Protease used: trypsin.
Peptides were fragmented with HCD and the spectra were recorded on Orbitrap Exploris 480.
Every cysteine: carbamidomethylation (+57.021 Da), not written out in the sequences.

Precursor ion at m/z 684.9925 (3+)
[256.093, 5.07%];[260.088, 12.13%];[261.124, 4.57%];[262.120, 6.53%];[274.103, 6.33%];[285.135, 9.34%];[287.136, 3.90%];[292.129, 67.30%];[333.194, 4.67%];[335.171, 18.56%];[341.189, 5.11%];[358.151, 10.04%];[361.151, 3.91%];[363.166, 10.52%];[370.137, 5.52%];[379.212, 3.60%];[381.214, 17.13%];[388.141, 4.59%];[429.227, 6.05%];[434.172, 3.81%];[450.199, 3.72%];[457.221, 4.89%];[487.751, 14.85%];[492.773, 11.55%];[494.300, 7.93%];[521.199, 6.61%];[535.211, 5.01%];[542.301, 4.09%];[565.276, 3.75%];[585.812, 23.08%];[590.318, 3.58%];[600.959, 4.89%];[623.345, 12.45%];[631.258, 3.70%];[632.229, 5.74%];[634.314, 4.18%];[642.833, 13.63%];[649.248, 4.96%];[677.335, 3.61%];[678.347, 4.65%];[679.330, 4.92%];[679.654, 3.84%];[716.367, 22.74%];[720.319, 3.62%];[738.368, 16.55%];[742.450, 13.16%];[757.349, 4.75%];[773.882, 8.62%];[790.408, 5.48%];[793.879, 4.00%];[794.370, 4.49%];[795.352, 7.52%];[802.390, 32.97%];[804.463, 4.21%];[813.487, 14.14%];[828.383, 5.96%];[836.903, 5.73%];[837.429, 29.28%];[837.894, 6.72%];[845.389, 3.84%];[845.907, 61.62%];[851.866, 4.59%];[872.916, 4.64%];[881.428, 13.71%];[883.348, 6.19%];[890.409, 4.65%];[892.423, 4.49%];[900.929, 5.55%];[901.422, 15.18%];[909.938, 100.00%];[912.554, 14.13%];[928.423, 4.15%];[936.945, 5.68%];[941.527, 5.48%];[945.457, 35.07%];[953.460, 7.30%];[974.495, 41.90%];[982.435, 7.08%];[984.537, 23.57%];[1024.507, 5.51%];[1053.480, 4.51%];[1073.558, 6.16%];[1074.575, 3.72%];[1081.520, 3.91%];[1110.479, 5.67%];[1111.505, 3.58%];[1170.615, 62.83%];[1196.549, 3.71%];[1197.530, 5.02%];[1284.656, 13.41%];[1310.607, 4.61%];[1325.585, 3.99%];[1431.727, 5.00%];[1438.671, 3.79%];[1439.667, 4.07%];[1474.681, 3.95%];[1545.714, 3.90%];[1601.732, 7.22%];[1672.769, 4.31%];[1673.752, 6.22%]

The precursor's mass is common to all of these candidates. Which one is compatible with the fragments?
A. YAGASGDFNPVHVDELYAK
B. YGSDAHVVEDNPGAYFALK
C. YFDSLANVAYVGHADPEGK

YAGASGDFNPVHVDELYAK, candidate A. A count of matched b and y ions gives 24 for A, 2 for B and 1 for C.

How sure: 0.99
Fragment matches:
int(SGD): 260.09
int(FN): 262.12
int(AGAS): 287.14
b3+: 292.13
a4+: 335.17
b4+: 363.17
y3+: 381.21
b5+: 450.20
y8++: 487.75
y4+: 494.30
y10++: 585.81
y5+: 623.35
y11-NH3++: 634.31
y11++: 642.83
y12++: 716.37
y6+: 738.37
y13++: 773.88
y14-NH3++: 793.88
y14++: 802.39
y15-H2O++: 836.90
y7+: 837.43
y15++: 845.91
y16-NH3++: 872.92
y16++: 881.43
y17-H2O++: 900.93
y17-NH3++: 901.42
y17++: 909.94
y18-NH3++: 936.95
y18++: 945.46
y8+: 974.50
y9+: 1073.56
y10+: 1170.62
y11+: 1284.66
y12+: 1431.73
b16+: 1672.77